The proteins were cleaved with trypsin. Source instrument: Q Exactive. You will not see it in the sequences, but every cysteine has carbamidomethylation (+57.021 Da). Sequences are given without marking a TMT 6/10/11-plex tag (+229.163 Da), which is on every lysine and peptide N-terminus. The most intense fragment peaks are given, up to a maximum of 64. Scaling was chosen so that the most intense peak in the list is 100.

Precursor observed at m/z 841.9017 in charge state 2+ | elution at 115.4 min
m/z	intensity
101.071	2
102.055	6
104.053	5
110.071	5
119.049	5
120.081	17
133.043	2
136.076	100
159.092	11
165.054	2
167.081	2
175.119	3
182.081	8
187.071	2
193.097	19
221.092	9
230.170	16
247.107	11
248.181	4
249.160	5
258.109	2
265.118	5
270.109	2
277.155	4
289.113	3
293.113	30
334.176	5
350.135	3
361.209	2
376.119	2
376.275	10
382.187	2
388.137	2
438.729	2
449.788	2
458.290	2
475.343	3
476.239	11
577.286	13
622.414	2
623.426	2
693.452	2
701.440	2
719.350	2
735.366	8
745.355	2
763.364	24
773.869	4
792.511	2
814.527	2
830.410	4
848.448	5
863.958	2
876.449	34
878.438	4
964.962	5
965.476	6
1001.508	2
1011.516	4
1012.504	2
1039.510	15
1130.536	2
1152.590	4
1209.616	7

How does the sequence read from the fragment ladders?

Precursor: m/z 841.9017; charge: 2+; neutral mass: 1681.789 Da.

The b-ion series, read from the N-terminus, with a start of 1.007 (one proton):
b1 361.209: +360.202 = M with the terminal +229.16
b2 476.239: +115.030 = D
b3 577.286: +101.047 = T
b4 763.364: +186.078 = W
b5 876.449: +113.085 = L/I
b6 1039.510: +163.061 = Y
b7 1152.590: +113.080 = L/I
b8 1209.616: +57.026 = G
Spacing between the final b ion and MH+ minus water: 455.17 = a gap of unknown composition

What the steps support is MDTWLYLG[455.17]; they leave the rest open. Each L may be isoleucine.

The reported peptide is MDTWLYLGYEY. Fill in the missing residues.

YEY weighs 455.169, for the gap of 455.17.
The peptide's calculated mass is 1681.790 Da.

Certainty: 99%
Marked peaks:
imm(E)	102.055
imm(M)	104.053
imm(Y)	136.076
imm(W)	159.092
y1	182.081
int. GY-CO	193.097
int. GY	221.092
tag ion	230.170
int. LY-CO	249.160
int. LY	277.155
y2-H2O	293.113
int. YLG	334.176
int. GYE	350.135
b1	361.209
b2	476.239
b3	577.286
a4	735.366
b4-H2O	745.355
b4	763.364
a5	848.448
b5	876.449
a6	1011.516
b6	1039.510
b7	1152.590
b8	1209.616